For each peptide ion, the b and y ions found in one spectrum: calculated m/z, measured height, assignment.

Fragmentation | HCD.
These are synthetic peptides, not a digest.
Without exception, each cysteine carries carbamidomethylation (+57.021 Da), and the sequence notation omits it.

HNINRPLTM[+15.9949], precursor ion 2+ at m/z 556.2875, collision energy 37
166.0532 | 30 <y(1)>
252.1091 | 100 <b(2)>
267.1009 | 19 <y(2)>
318.1722 | 6 <b(5)^2>
365.1932 | 9 <b(3)>
366.6986 | 6 <b(6)^2>
423.2407 | 11 <b(7)^2>
473.7645 | 8 <b(8)^2>
477.2378 | 13 <y(4)>
479.2361 | 4 <b(4)>
633.3389 | 8 <y(5)>
635.3372 | 8 <b(5)>
747.3818 | 26 <y(6)>
860.4658 | 40 <y(7)>
974.5088 | 68 <y(8)>

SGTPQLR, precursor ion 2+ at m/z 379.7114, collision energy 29
145.0608 | 8 <b(2)>
175.1190 | 13 <y(1)>
246.1084 | 9 <b(3)>
257.1608 | 66 <y(4)^2>
288.2030 | 9 <y(2)>
307.6847 | 4 <y(5)^2>
416.2616 | 23 <y(3)>
513.3143 | 100 <y(4)>
614.3621 | 5 <y(5)>
671.3835 | 3 <y(6)>

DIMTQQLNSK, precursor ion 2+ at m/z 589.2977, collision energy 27
147.1128 | 7 <y(1)>
229.1183 | 68 <b(2)>
234.1448 | 11 <y(2)>
348.1878 | 21 <y(3)>
359.1981 | 5 <y(6)^2>
360.1588 | 13 <b(3)>
409.7220 | 8 <y(7)^2>
461.2065 | 9 <b(4)>
461.2718 | 15 <y(4)>
475.2422 | 40 <y(8)^2>
531.7842 | 1 <y(9)^2>
589.3304 | 73 <y(5)>
717.3890 | 35 <y(6)>
818.4366 | 94 <y(7)>
830.4077 | 3 <b(7)>
949.4772 | 100 <y(8)>
1031.4827 | 3 <b(9)>

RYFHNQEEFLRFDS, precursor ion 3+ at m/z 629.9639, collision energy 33
106.0499 | 14 <y(1)>
221.0768 | 4 <y(2)>
302.6532 | 62 <b(4)^2>
320.1717 | 7 <b(2)>
359.6746 | 100 <b(5)^2>
423.7039 | 62 <b(6)^2>
467.2401 | 72 <b(3)>
488.2252 | 39 <b(7)^2>
524.2463 | 24 <y(4)>
552.7465 | 25 <b(8)^2>
604.2991 | 88 <b(4)>
626.2807 | 6 <b(9)^2>
637.3304 | 27 <y(5)>
718.3420 | 28 <b(5)>
784.3988 | 49 <y(6)>
891.9210 | 6 <b(13)^2>
913.4414 | 59 <y(7)>
1042.4840 | 47 <y(8)>
1170.5426 | 17 <y(9)>
1284.5854 | 9 <y(10)>

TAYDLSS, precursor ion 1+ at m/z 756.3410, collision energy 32
173.0921 | 89 <b(2)>
193.0819 | 20 <y(2)>
306.1660 | 5 <y(3)>
336.1554 | 23 <b(3)>
451.1823 | 100 <b(4)>
564.2664 | 15 <b(5)>
584.2562 | 4 <y(5)>
651.2985 | 4 <b(6)>

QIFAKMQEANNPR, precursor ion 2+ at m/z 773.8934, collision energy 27
242.1499 | 30 <b(2)>
272.1717 | 30 <y(2)>
386.2146 | 10 <y(3)>
389.2183 | 20 <b(3)>
460.2554 | 10 <b(4)>
544.2693 | 20 <y(9)^2>
571.2947 | 30 <y(5)>
579.7878 | 10 <y(10)^2>
653.3221 | 80 <y(11)^2>
700.3373 | 30 <y(6)>
828.3959 | 50 <y(7)>
959.4363 | 100 <y(8)>
1087.5312 | 50 <y(9)>
1158.5684 | 40 <y(10)>
1305.6368 | 50 <y(11)>

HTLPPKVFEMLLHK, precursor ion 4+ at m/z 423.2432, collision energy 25
147.1128 | 34 <y(1)>
199.1315 | 11 <y(3)^2>
225.1290 | 5 <b(4)^2>
239.1139 | 37 <b(2)>
255.6736 | 13 <y(4)^2>
284.1717 | 47 <y(2)>
321.1938 | 21 <y(5)^2>
337.7029 | 5 <b(6)^2>
352.1979 | 58 <b(3)>
387.2371 | 8 <b(7)^2>
397.2558 | 100 <y(3)>
446.9249 | 13 <y(11)^3>
449.2507 | 13 <b(4)>
459.2493 | 29 <y(7)^2>
460.7713 | 39 <b(8)^2>
508.7835 | 16 <y(8)^2>
510.3398 | 76 <y(4)>
515.2866 | 8 <b(13)^3>
525.2925 | 66 <b(9)^2>
546.3035 | 8 <b(5)>
590.8128 | 45 <b(10)^2>
621.3574 | 32 <y(10)^2>
641.3803 | 29 <y(5)>
647.3549 | 8 <b(11)^2>
669.8837 | 24 <y(11)^2>
674.3984 | 11 <b(6)>
703.8969 | 3 <b(12)^2>
770.4229 | 13 <y(6)>
917.4913 | 13 <y(7)>
1016.5598 | 3 <y(8)>
1049.5779 | 5 <b(9)>

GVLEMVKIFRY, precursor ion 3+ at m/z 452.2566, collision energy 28
157.0972 | 10 <b(2)>
363.7185 | 3 <y(5)^2>
413.2527 | 2 <y(6)^2>
478.7729 | 19 <y(7)^2>
485.2507 | 6 <y(3)>
509.2937 | 3 <b(9)^2>
543.2943 | 24 <y(8)^2>
598.3348 | 10 <y(4)>
599.8363 | 100 <y(9)^2>
726.4297 | 10 <y(5)>
825.4981 | 5 <y(6)>
956.5386 | 4 <y(7)>

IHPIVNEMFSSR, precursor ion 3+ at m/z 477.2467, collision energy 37
175.1190 | 28 <y(1)>
248.6293 | 3 <y(4)^2>
251.1503 | 64 <b(2)>
262.1510 | 12 <y(2)>
314.1496 | 3 <y(5)^2>
348.2030 | 6 <b(3)>
349.1830 | 55 <y(3)>
461.2871 | 17 <b(4)>
496.2514 | 100 <y(4)>
560.3555 | 7 <b(5)>
627.2919 | 29 <y(5)>
674.3984 | 11 <b(6)>
756.3345 | 9 <y(6)>
803.4410 | 10 <b(7)>
870.3774 | 4 <y(7)>
969.4459 | 4 <y(8)>

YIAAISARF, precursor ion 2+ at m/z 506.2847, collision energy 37
166.0863 | 6 <y(1)>
277.1547 | 17 <b(2)>
322.1874 | 1 <y(2)>
348.1918 | 8 <b(3)>
393.2245 | 3 <y(3)>
480.2565 | 15 <y(4)>
593.3406 | 16 <y(5)>
664.3777 | 23 <y(6)>
735.4148 | 100 <y(7)>
848.4988 | 6 <y(8)>

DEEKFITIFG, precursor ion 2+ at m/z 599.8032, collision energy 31
223.1077 | 100 <y(2)>
245.0768 | 9 <b(2)>
336.1918 | 3 <y(3)>
374.1194 | 6 <b(3)>
432.2109 | 3 <b(7)^2>
502.2144 | 7 <b(4)>
649.2828 | 12 <b(5)>
762.3668 | 16 <b(6)>
863.4146 | 29 <b(7)>
976.4986 | 20 <b(8)>

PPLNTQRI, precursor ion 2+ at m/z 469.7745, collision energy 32
132.1019 | 3 <y(1)>
195.1128 | 4 <b(2)>
288.2030 | 2 <y(2)>
308.1969 | 2 <b(3)>
404.2272 | 4 <b(7)^2>
416.2616 | 2 <y(3)>
421.2481 | 59 <y(7)^2>
422.2398 | 2 <b(4)>
517.3093 | 10 <y(4)>
631.3522 | 60 <y(5)>
744.4363 | 48 <y(6)>
841.4890 | 100 <y(7)>